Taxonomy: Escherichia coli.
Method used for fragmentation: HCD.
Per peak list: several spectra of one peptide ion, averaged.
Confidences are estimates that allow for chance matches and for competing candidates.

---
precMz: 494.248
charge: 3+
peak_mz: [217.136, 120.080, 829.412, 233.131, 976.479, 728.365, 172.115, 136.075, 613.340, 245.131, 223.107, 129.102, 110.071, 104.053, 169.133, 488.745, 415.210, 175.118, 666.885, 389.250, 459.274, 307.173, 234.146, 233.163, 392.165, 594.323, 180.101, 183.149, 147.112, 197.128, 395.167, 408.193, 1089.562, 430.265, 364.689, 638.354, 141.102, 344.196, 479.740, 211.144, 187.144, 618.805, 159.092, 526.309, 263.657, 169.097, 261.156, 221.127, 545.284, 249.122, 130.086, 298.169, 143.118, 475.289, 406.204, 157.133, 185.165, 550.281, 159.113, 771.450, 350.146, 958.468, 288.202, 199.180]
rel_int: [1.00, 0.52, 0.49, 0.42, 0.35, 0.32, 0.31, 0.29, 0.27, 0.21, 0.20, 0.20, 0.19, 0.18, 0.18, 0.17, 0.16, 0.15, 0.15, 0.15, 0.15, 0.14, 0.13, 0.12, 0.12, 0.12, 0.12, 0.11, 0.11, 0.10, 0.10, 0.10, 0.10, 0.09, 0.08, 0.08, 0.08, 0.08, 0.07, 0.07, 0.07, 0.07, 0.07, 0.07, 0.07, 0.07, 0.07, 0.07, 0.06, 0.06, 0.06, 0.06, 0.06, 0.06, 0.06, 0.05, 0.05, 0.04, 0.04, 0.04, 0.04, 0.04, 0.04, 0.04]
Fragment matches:
ion	m/z
y1 +R	175.118
y2 +I	288.202
y3 +T	389.250
y4 +H	526.309
y4^2+	263.657
y5 +S	613.340
y5^2+	307.173
y6 +N(deam)	728.365
y6^2+	364.689
y7 +T	829.412
y7^2+	415.210
y8 +F	976.479
y8^2+	488.745
y9 +L	1089.562
y9^2+	545.284
y10^2+ +M(ox)	618.805
b2 +MI	245.131
b3 +M(ox)	392.165
y5-H2O^2+	298.169
y7-H2O^2+	406.204
y8-H2O	958.468
y8-H2O^2+	479.740
a2	217.136
internal FT-CO	221.127
internal LF-CO	233.163
internal FT	249.122
internal LF	261.156
internal M(ox)LF	408.193
immonium M	104.053
immonium H	110.071
immonium F	120.080
Interpretation: MIM(ox)LFTN(deam)SHTIR
Estimated confidence: 98%
Modified residues: oxidation on M3 and deamidation on N7 | Calculated mass: 1479.7214 Da | Share of listed intensity explained: 60% | Backbone bonds with an ion: 10 of 11 | Protein: Lysine--tRNA ligase, heat inducible (lysU, P0A8N5) | Residues: 482-493 | Protein's organism: Escherichia coli